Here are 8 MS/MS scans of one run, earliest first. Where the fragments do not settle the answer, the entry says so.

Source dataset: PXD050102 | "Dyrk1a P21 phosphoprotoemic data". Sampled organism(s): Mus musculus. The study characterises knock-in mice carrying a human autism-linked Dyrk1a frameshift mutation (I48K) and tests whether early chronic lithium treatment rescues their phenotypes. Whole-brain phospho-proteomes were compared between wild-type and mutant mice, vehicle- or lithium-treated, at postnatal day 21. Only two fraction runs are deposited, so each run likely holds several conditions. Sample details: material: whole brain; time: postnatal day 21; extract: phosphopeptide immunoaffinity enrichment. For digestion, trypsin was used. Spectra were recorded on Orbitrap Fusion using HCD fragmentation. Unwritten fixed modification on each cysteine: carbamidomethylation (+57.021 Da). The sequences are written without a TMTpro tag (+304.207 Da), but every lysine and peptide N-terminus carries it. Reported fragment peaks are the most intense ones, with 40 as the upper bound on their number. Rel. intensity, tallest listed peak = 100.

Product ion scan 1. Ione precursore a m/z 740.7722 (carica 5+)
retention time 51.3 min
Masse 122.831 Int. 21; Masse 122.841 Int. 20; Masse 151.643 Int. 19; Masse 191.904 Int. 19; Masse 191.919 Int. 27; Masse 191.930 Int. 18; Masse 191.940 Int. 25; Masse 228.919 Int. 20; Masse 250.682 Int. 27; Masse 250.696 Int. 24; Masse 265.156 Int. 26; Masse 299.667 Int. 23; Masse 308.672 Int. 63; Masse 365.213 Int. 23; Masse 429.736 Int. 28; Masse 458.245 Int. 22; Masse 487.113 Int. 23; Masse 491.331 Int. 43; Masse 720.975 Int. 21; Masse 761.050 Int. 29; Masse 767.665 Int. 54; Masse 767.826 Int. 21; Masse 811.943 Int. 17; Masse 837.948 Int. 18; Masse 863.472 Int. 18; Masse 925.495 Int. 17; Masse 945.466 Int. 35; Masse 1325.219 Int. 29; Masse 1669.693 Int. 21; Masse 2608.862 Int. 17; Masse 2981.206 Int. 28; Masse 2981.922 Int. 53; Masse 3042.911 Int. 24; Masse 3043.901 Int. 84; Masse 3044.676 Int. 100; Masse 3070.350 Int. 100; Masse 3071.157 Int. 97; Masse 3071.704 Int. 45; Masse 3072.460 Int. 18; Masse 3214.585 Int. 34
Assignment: SHSLEGPS[Phospho]KGSVNGGKAS[Phospho]PDESQTLR isolated at M+2
Probability correct: 20%
Could also be: SHSLEGPSKGS[Phospho]VNGGKAS[Phospho]PDESQTLR isolated at M+2 20%; SHSLEGPS[Phospho]KGS[Phospho]VN[Deamidated]GGKASPDESQTLR isolated at M+1 5%
Fragment annotation, taking the likeliest candidate:
Masse 122.831 Int. 21 [?]; Masse 122.841 Int. 20 [?]; Masse 151.643 Int. 19 [?]; Masse 191.904 Int. 19 [?]; Masse 191.919 Int. 27 [?]; Masse 191.930 Int. 18 [?]; Masse 191.940 Int. 25 [?]; Masse 228.919 Int. 20 [?]; Masse 250.682 Int. 27 [?]; Masse 250.696 Int. 24 [?]; Masse 265.156 Int. 26 [b2++]; Masse 299.667 Int. 23 [b3-H2O++]; Masse 308.672 Int. 63 [b3++]; Masse 365.213 Int. 23 [b4++]; Masse 429.736 Int. 28 [b5++]; Masse 458.245 Int. 22 [b6++]; Masse 487.113 Int. 23 [?]; Masse 491.331 Int. 43 [?]; Masse 720.975 Int. 21 [?]; Masse 761.050 Int. 29 [?]; Masse 767.665 Int. 54 [?]; Masse 767.826 Int. 21 [?]; Masse 811.943 Int. 17 [?]; Masse 837.948 Int. 18 [?]; Masse 863.472 Int. 18 [?]; Masse 925.495 Int. 17 [?]; Masse 945.466 Int. 35 [y8]; Masse 1325.219 Int. 29 [?]; Masse 1669.693 Int. 21 [?]; Masse 2608.862 Int. 17 [?]; Masse 2981.206 Int. 28 [?]; Masse 2981.922 Int. 53 [?]; Masse 3042.911 Int. 24 [?]; Masse 3043.901 Int. 84 [?]; Masse 3044.676 Int. 100 [?]; Masse 3070.350 Int. 100 [?]; Masse 3071.157 Int. 97 [?]; Masse 3071.704 Int. 45 [?]; Masse 3072.460 Int. 18 [?]; Masse 3214.585 Int. 34 [?]

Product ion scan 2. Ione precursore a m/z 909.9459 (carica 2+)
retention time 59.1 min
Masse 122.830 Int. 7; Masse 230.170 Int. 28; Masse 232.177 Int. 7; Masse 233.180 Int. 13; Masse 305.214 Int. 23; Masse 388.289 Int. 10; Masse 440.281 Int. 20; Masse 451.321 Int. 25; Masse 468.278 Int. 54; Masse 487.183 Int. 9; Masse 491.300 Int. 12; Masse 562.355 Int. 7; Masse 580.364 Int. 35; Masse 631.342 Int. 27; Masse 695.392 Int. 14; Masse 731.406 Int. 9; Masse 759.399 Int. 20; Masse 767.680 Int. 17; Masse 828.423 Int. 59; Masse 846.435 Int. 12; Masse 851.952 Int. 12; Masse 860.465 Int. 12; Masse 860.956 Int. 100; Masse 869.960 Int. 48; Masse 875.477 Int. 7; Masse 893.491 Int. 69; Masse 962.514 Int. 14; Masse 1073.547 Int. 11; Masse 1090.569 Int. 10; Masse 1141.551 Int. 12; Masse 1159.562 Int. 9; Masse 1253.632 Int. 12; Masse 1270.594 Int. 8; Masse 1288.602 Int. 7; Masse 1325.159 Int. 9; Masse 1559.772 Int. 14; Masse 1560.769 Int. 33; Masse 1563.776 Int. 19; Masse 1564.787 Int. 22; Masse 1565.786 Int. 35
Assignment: YYQS[Phospho]PTDEK
Probability correct: 95%
Modifications: phosphorylation on S4; Chemical formula: C66[13C]14H122N13[15N]4O28P; Precursor error: +2.1 ppm; Source protein: Microtubule-associated protein 1B (Map1b, P14873); Protein positions: 1331-1339; Cleavage: one end was not made by the enzyme
Fragment annotation:
Masse 122.830 Int. 7 [?]; Masse 230.170 Int. 28 [?]; Masse 232.177 Int. 7 [?]; Masse 233.180 Int. 13 [?]; Masse 305.214 Int. 23 [whole tag]; Masse 388.289 Int. 10 [?]; Masse 440.281 Int. 20 [a1]; Masse 451.321 Int. 25 [y1]; Masse 468.278 Int. 54 [b1]; Masse 487.183 Int. 9 [?]; Masse 491.300 Int. 12 [?]; Masse 562.355 Int. 7 [y2-H2O]; Masse 580.364 Int. 35 [y2]; Masse 631.342 Int. 27 [b2]; Masse 695.392 Int. 14 [y3]; Masse 731.406 Int. 9 [a3]; Masse 759.399 Int. 20 [b3]; Masse 767.680 Int. 17 [?]; Masse 828.423 Int. 59 [b4-H3PO4]; Masse 846.435 Int. 12 [?]; Masse 851.952 Int. 12 [?]; Masse 860.465 Int. 12 [?]; Masse 860.956 Int. 100 [parent-H3PO4++]; Masse 869.960 Int. 48 [?]; Masse 875.477 Int. 7 [y5-H2O]; Masse 893.491 Int. 69 [y5]; Masse 962.514 Int. 14 [y6-H3PO4]; Masse 1073.547 Int. 11 [?]; Masse 1090.569 Int. 10 [y7-H3PO4]; Masse 1141.551 Int. 12 [b7-H3PO4]; Masse 1159.562 Int. 9 [?]; Masse 1253.632 Int. 12 [y8-H3PO4]; Masse 1270.594 Int. 8 [b8-H3PO4]; Masse 1288.602 Int. 7 [?]; Masse 1325.159 Int. 9 [?]; Masse 1559.772 Int. 14 [?]; Masse 1560.769 Int. 33 [?]; Masse 1563.776 Int. 19 [?]; Masse 1564.787 Int. 22 [?]; Masse 1565.786 Int. 35 [?]

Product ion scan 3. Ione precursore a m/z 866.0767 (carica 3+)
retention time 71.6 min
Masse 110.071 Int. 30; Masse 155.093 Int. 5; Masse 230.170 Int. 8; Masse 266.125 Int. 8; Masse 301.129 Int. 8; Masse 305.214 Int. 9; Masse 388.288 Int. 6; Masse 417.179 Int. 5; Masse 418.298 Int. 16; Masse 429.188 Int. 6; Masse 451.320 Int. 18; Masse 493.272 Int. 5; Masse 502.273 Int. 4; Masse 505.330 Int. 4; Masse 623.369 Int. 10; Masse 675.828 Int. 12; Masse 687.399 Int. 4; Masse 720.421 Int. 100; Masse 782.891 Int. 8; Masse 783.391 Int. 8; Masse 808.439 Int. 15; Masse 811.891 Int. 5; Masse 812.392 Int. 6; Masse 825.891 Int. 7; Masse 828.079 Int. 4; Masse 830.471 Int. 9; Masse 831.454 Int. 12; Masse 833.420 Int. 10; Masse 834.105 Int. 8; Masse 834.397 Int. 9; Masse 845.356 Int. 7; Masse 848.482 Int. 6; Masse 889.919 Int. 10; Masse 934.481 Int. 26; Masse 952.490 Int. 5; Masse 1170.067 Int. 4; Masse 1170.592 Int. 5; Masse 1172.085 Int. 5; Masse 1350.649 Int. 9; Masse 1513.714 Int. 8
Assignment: ISTSN[Deamidated]GS[Phospho]PGFDYHQPGDK
Probability correct: 90%
Modifications: deamidation on N5 and phosphorylation on S7; Chemical formula: C98[13C]14H169N24[15N]4O40P; Precursor error: -2.2 ppm; Source protein: Kalirin (Kalrn, A2CG49); Protein positions: 2262-2279
Fragment annotation:
Masse 110.071 Int. 30 [Imm-H]; Masse 155.093 Int. 5 [?]; Masse 230.170 Int. 8 [?]; Masse 266.125 Int. 8 [int(HQ)]; Masse 301.129 Int. 8 [int(YH)]; Masse 305.214 Int. 9 [whole tag]; Masse 388.288 Int. 6 [?]; Masse 417.179 Int. 5 [int(PGFD)]; Masse 418.298 Int. 16 [b1]; Masse 429.188 Int. 6 [int(YHQ)]; Masse 451.320 Int. 18 [y1]; Masse 493.272 Int. 5 [y6++]; Masse 502.273 Int. 4 [?]; Masse 505.330 Int. 4 [b2]; Masse 623.369 Int. 10 [y3]; Masse 675.828 Int. 12 [?]; Masse 687.399 Int. 4 [?]; Masse 720.421 Int. 100 [y4]; Masse 782.891 Int. 8 [y11++]; Masse 783.391 Int. 8 [y11++ isotope]; Masse 808.439 Int. 15 [b5]; Masse 811.891 Int. 5 [?]; Masse 812.392 Int. 6 [?]; Masse 825.891 Int. 7 [b13-H3PO4++]; Masse 828.079 Int. 4 [?]; Masse 830.471 Int. 9 [y5-H2O]; Masse 831.454 Int. 12 [y5-NH3]; Masse 833.420 Int. 10 [parent-H3PO4+++]; Masse 834.105 Int. 8 [?]; Masse 834.397 Int. 9 [?]; Masse 845.356 Int. 7 [?]; Masse 848.482 Int. 6 [y5]; Masse 889.919 Int. 10 [b14-H3PO4++]; Masse 934.481 Int. 26 [b7-H3PO4]; Masse 952.490 Int. 5 [?]; Masse 1170.067 Int. 4 [?]; Masse 1170.592 Int. 5 [?]; Masse 1172.085 Int. 5 [?]; Masse 1350.649 Int. 9 [b11-H3PO4]; Masse 1513.714 Int. 8 [b12-H3PO4]

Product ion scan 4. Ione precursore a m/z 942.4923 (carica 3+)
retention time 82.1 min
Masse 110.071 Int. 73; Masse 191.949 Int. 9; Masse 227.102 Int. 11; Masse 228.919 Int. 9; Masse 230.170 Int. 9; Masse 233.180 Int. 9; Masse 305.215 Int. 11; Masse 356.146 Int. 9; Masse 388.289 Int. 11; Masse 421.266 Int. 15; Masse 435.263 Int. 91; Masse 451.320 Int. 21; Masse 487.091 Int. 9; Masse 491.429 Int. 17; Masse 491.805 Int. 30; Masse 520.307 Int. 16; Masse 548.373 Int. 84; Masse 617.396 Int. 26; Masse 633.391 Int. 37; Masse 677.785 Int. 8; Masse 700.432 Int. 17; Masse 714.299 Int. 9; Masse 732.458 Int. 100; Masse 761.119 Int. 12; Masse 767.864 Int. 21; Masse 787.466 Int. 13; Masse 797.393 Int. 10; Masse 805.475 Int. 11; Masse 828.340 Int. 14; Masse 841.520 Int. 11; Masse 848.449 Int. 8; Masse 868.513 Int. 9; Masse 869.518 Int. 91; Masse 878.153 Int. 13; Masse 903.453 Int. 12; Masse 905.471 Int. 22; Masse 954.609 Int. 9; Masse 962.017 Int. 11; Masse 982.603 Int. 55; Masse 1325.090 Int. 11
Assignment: SQLVHIPEETQENISTS[Phospho]PK
Probability correct: 98%
Modifications: phosphorylation on S17; Chemical formula: C107[13C]14H200N27[15N]4O43P; Precursor error: +1.6 ppm; Source protein: Phospholipid phosphatase-related protein type 4 (Plppr4, Q7TME0); Protein positions: 533-551; Cleavage: one end was not made by the enzyme
Fragment annotation:
Masse 110.071 Int. 73 [Imm-H]; Masse 191.949 Int. 9 [?]; Masse 227.102 Int. 11 [int(PE)]; Masse 228.919 Int. 9 [?]; Masse 230.170 Int. 9 [?]; Masse 233.180 Int. 9 [?]; Masse 305.215 Int. 11 [whole tag]; Masse 356.146 Int. 9 [int(PEE)]; Masse 388.289 Int. 11 [?]; Masse 421.266 Int. 15 [?]; Masse 435.263 Int. 91 [b5++]; Masse 451.320 Int. 21 [y1]; Masse 487.091 Int. 9 [?]; Masse 491.429 Int. 17 [?]; Masse 491.805 Int. 30 [b6++]; Masse 520.307 Int. 16 [b2]; Masse 548.373 Int. 84 [y2]; Masse 617.396 Int. 26 [y3-H3PO4]; Masse 633.391 Int. 37 [b3]; Masse 677.785 Int. 8 [?]; Masse 700.432 Int. 17 [?]; Masse 714.299 Int. 9 [int(PEETQE)]; Masse 732.458 Int. 100 [b4]; Masse 761.119 Int. 12 [?]; Masse 767.864 Int. 21 [?]; Masse 787.466 Int. 13 [?]; Masse 797.393 Int. 10 [?]; Masse 805.475 Int. 11 [y5-H3PO4]; Masse 828.340 Int. 14 [?]; Masse 841.520 Int. 11 [a5]; Masse 848.449 Int. 8 [b12++]; Masse 868.513 Int. 9 [?]; Masse 869.518 Int. 91 [b5]; Masse 878.153 Int. 13 [?]; Masse 903.453 Int. 12 [y5]; Masse 905.471 Int. 22 [b13++]; Masse 954.609 Int. 9 [a6]; Masse 962.017 Int. 11 [b14++]; Masse 982.603 Int. 55 [b6]; Masse 1325.090 Int. 11 [?]

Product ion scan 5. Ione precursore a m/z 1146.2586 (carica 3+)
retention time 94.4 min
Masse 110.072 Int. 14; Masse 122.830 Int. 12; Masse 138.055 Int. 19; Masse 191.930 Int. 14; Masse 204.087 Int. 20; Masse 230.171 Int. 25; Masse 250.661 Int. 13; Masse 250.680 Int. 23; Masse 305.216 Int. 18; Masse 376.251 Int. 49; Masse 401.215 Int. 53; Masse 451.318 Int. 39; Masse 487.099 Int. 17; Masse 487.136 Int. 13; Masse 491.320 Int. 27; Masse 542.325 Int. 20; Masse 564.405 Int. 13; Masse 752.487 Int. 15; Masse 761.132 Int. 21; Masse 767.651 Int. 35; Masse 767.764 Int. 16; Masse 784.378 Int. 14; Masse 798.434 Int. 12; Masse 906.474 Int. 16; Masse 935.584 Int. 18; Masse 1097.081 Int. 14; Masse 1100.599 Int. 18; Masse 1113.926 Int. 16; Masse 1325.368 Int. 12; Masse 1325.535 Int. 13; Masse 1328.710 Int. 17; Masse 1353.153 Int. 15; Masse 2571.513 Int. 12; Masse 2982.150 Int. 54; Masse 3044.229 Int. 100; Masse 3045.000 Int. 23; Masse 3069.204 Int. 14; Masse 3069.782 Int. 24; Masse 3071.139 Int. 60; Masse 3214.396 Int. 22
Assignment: APS[Phospho]PHVVQENLHSEVVEVCTSSTLK isolated at M+1
Probability correct: 90%
Modifications: phosphorylation on S3; Chemical formula: C133[13C]14H242N35[15N]4O50PS; Source protein: E3 ubiquitin-protein ligase MYCBP2 (Mycbp2, Q7TPH6); Protein positions: 2990-3014
Fragment annotation:
Masse 110.072 Int. 14 [Imm-H]; Masse 122.830 Int. 12 [?]; Masse 138.055 Int. 19 [?]; Masse 191.930 Int. 14 [?]; Masse 204.087 Int. 20 [?]; Masse 230.171 Int. 25 [?]; Masse 250.661 Int. 13 [?]; Masse 250.680 Int. 23 [?]; Masse 305.216 Int. 18 [whole tag]; Masse 376.251 Int. 49 [b1]; Masse 401.215 Int. 53 [?]; Masse 451.318 Int. 39 [y1]; Masse 487.099 Int. 17 [?]; Masse 487.136 Int. 13 [?]; Masse 491.320 Int. 27 [?]; Masse 542.325 Int. 20 [b3-H3PO4]; Masse 564.405 Int. 13 [y2]; Masse 752.487 Int. 15 [y4]; Masse 761.132 Int. 21 [?]; Masse 767.651 Int. 35 [?]; Masse 767.764 Int. 16 [?]; Masse 784.378 Int. 14 [?]; Masse 798.434 Int. 12 [b12-H3PO4++]; Masse 906.474 Int. 16 [b14-H3PO4++]; Masse 935.584 Int. 18 [?]; Masse 1097.081 Int. 14 [?]; Masse 1100.599 Int. 18 [y7]; Masse 1113.926 Int. 16 [?]; Masse 1325.368 Int. 12 [?]; Masse 1325.535 Int. 13 [?]; Masse 1328.710 Int. 17 [y9]; Masse 1353.153 Int. 15 [?]; Masse 2571.513 Int. 12 [?]; Masse 2982.150 Int. 54 [?]; Masse 3044.229 Int. 100 [?]; Masse 3045.000 Int. 23 [?]; Masse 3069.204 Int. 14 [?]; Masse 3069.782 Int. 24 [?]; Masse 3071.139 Int. 60 [?]; Masse 3214.396 Int. 22 [?]

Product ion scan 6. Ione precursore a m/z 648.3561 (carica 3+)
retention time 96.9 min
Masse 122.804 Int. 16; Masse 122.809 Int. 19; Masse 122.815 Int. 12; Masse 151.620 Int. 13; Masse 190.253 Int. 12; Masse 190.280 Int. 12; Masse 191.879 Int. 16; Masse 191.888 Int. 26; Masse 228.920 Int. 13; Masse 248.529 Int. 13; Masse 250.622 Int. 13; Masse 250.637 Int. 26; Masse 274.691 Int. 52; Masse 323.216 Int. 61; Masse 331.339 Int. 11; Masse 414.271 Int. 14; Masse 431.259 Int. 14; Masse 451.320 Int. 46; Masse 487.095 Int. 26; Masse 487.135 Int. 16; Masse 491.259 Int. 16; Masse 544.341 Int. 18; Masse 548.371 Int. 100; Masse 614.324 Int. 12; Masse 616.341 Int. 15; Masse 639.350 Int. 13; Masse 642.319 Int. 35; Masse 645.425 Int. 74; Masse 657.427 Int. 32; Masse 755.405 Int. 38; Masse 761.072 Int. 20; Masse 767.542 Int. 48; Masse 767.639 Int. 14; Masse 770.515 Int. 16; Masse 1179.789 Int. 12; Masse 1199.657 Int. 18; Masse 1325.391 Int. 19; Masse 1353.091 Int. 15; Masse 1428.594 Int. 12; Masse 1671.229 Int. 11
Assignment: S[Phospho]GIIIGAEGDPPK isolated at M+1
Probability correct: 99%
Modifications: phosphorylation on S1; Chemical formula: C71[13C]14H143N16[15N]4O28P
Fragment annotation:
Masse 122.804 Int. 16 [?]; Masse 122.809 Int. 19 [?]; Masse 122.815 Int. 12 [?]; Masse 151.620 Int. 13 [?]; Masse 190.253 Int. 12 [?]; Masse 190.280 Int. 12 [?]; Masse 191.879 Int. 16 [?]; Masse 191.888 Int. 26 [?]; Masse 228.920 Int. 13 [?]; Masse 248.529 Int. 13 [?]; Masse 250.622 Int. 13 [?]; Masse 250.637 Int. 26 [?]; Masse 274.691 Int. 52 [y2++]; Masse 323.216 Int. 61 [y3++]; Masse 331.339 Int. 11 [?]; Masse 414.271 Int. 14 [?]; Masse 431.259 Int. 14 [b2-H3PO4]; Masse 451.320 Int. 46 [y1]; Masse 487.095 Int. 26 [?]; Masse 487.135 Int. 16 [?]; Masse 491.259 Int. 16 [?]; Masse 544.341 Int. 18 [b3-H3PO4]; Masse 548.371 Int. 100 [y2]; Masse 614.324 Int. 12 [a3]; Masse 616.341 Int. 15 [?]; Masse 639.350 Int. 13 [?]; Masse 642.319 Int. 35 [b3]; Masse 645.425 Int. 74 [y3]; Masse 657.427 Int. 32 [b4-H3PO4]; Masse 755.405 Int. 38 [b4]; Masse 761.072 Int. 20 [?]; Masse 767.542 Int. 48 [?]; Masse 767.639 Int. 14 [?]; Masse 770.515 Int. 16 [b5-H3PO4]; Masse 1179.789 Int. 12 [?]; Masse 1199.657 Int. 18 [b10-H3PO4]; Masse 1325.391 Int. 19 [?]; Masse 1353.091 Int. 15 [?]; Masse 1428.594 Int. 12 [?]; Masse 1671.229 Int. 11 [?]

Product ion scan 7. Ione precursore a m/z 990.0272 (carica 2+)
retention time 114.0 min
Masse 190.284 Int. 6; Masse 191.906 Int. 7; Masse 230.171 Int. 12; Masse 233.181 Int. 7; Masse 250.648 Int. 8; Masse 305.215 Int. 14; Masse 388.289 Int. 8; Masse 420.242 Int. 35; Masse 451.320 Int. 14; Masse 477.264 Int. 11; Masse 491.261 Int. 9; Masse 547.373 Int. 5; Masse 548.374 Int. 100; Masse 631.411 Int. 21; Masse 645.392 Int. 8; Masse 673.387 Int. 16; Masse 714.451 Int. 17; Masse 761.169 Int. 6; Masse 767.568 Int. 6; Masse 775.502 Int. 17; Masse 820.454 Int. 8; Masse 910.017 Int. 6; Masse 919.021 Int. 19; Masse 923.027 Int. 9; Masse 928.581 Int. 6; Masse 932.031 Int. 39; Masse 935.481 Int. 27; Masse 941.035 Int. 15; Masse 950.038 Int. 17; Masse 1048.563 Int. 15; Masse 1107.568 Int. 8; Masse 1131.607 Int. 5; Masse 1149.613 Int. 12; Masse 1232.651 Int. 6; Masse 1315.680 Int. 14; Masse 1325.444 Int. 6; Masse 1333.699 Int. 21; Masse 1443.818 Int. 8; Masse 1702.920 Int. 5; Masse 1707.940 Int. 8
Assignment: DGPVFDLTTT[Phospho]PK
Probability correct: 95%
Modifications: phosphorylation on T10; Chemical formula: C74[13C]14H142N15[15N]4O29P; Precursor error: +4.5 ppm; Source protein: Dihydropyrimidinase-related protein 3 (Dpysl3, Q62188); Protein positions: 500-511; Cleavage: one end was not made by the enzyme
Fragment annotation:
Masse 190.284 Int. 6 [?]; Masse 191.906 Int. 7 [?]; Masse 230.171 Int. 12 [?]; Masse 233.181 Int. 7 [?]; Masse 250.648 Int. 8 [?]; Masse 305.215 Int. 14 [whole tag]; Masse 388.289 Int. 8 [?]; Masse 420.242 Int. 35 [b1]; Masse 451.320 Int. 14 [y1]; Masse 477.264 Int. 11 [b2]; Masse 491.261 Int. 9 [?]; Masse 547.373 Int. 5 [?]; Masse 548.374 Int. 100 [y2]; Masse 631.411 Int. 21 [y3-H3PO4]; Masse 645.392 Int. 8 [a4]; Masse 673.387 Int. 16 [b4]; Masse 714.451 Int. 17 [?]; Masse 761.169 Int. 6 [?]; Masse 767.568 Int. 6 [?]; Masse 775.502 Int. 17 [?]; Masse 820.454 Int. 8 [b5]; Masse 910.017 Int. 6 [?]; Masse 919.021 Int. 19 [?]; Masse 923.027 Int. 9 [?]; Masse 928.581 Int. 6 [?]; Masse 932.031 Int. 39 [?]; Masse 935.481 Int. 27 [b6]; Masse 941.035 Int. 15 [parent-H3PO4++]; Masse 950.038 Int. 17 [?]; Masse 1048.563 Int. 15 [b7]; Masse 1107.568 Int. 8 [?]; Masse 1131.607 Int. 5 [b8-H2O]; Masse 1149.613 Int. 12 [b8]; Masse 1232.651 Int. 6 [b9-H2O]; Masse 1315.680 Int. 14 [?]; Masse 1325.444 Int. 6 [?]; Masse 1333.699 Int. 21 [b10-H3PO4]; Masse 1443.818 Int. 8 [?]; Masse 1702.920 Int. 5 [?]; Masse 1707.940 Int. 8 [?]

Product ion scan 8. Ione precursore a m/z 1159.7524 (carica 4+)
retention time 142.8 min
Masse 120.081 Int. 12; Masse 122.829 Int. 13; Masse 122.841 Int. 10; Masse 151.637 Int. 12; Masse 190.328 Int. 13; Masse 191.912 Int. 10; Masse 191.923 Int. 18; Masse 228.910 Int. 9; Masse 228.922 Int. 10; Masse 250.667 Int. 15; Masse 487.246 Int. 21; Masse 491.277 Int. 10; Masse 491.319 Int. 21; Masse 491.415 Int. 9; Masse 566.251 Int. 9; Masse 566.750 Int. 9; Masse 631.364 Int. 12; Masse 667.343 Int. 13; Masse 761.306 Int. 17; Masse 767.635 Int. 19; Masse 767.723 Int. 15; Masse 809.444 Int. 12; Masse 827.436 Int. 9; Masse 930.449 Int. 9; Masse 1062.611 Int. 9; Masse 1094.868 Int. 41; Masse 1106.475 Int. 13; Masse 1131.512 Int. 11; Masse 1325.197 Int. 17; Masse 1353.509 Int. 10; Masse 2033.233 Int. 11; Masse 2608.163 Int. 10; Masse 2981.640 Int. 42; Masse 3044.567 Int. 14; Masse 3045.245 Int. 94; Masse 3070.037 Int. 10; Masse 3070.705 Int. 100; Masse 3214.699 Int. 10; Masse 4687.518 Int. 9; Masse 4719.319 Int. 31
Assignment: SM[Oxidation]QFDDSIGVLQANSQGFT[Phospho]PPGMDRSS[Phospho]PDNS[Phospho]PVHGMLR
Probability correct: 20%
Could also be: SM[Oxidation]QFDDSIGVLQANS[Phospho]QGFTPPGMDRSS[Phospho]PDNS[Phospho]PVHGMLR 10%; SM[Oxidation]QFDDSIGVLQANSQGFTPPGMDRS[Phospho]S[Phospho]PDNS[Phospho]PVHGMLR 10%; SM[Oxidation]QFDDSIGVLQANS[Phospho]QGFT[Phospho]PPGMDRSSPDNS[Phospho]PVHGMLR 5%
Fragment annotation, taking the likeliest candidate:
Masse 120.081 Int. 12 [Imm-F]; Masse 122.829 Int. 13 [?]; Masse 122.841 Int. 10 [?]; Masse 151.637 Int. 12 [?]; Masse 190.328 Int. 13 [?]; Masse 191.912 Int. 10 [?]; Masse 191.923 Int. 18 [?]; Masse 228.910 Int. 9 [?]; Masse 228.922 Int. 10 [?]; Masse 250.667 Int. 15 [?]; Masse 487.246 Int. 21 [?]; Masse 491.277 Int. 10 [?]; Masse 491.319 Int. 21 [?]; Masse 491.415 Int. 9 [?]; Masse 566.251 Int. 9 [?]; Masse 566.750 Int. 9 [?]; Masse 631.364 Int. 12 [?]; Masse 667.343 Int. 13 [b3]; Masse 761.306 Int. 17 [?]; Masse 767.635 Int. 19 [?]; Masse 767.723 Int. 15 [?]; Masse 809.444 Int. 12 [y7]; Masse 827.436 Int. 9 [?]; Masse 930.449 Int. 9 [?]; Masse 1062.611 Int. 9 [?]; Masse 1094.868 Int. 41 [?]; Masse 1106.475 Int. 13 [?]; Masse 1131.512 Int. 11 [b7]; Masse 1325.197 Int. 17 [?]; Masse 1353.509 Int. 10 [y23-NH3++]; Masse 2033.233 Int. 11 [?]; Masse 2608.163 Int. 10 [?]; Masse 2981.640 Int. 42 [?]; Masse 3044.567 Int. 14 [?]; Masse 3045.245 Int. 94 [?]; Masse 3070.037 Int. 10 [?]; Masse 3070.705 Int. 100 [?]; Masse 3214.699 Int. 10 [?]; Masse 4687.518 Int. 9 [?]; Masse 4719.319 Int. 31 [?]